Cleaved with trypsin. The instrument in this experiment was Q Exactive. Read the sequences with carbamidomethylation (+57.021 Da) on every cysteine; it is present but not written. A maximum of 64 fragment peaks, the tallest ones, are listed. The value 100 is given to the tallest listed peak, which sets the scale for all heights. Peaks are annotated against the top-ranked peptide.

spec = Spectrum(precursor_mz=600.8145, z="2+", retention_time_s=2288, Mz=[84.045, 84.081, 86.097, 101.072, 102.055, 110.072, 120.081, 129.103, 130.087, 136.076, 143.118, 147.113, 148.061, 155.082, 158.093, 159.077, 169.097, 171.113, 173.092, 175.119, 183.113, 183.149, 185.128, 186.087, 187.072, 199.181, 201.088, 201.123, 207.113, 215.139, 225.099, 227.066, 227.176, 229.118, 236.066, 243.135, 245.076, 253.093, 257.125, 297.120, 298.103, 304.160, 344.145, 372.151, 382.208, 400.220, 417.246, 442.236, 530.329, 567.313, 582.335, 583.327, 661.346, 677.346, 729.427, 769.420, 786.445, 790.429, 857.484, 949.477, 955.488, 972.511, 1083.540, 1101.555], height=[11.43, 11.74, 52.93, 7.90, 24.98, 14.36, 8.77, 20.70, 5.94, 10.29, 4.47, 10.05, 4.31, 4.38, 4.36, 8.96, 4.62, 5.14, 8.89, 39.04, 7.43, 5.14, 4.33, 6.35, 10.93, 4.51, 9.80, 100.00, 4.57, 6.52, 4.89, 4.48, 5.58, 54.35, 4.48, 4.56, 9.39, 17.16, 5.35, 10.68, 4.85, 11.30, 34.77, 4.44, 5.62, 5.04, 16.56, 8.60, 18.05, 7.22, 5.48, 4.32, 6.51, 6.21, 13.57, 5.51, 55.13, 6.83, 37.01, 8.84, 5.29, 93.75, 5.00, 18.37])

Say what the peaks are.
a2 = 201.123, y9 = 972.511, y7 = 786.445, b2 = 229.118, immonium L/I = 86.097, y1 = 175.119, y8 = 857.484, b3 = 344.145, immonium E = 102.055, y10 = 1101.555, y4 = 530.329, y3 = 417.246, y6 = 729.427, immonium E-H2O = 84.045, y2 = 304.160, internal-DA = 187.072, internal-ED = 245.076, internal-DA-CO = 159.077, immonium Q = 101.072, internal-LE-CO = 215.139, internal-GQ = 186.087, internal-LL = 227.176, y7-NH3 = 769.420, internal-AGQ = 257.125, y9-NH3 = 955.488, y3-NH3 = 400.220, y10-H2O = 1083.540, internal-LE = 243.135, internal-LL-CO = 199.181, internal-ED-H2O = 227.066, internal-DAGQ = 372.151, y1-NH3 = 158.093, internal-AL = 185.128

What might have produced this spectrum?
VEDAGQALLER
Posterior probability: 0.99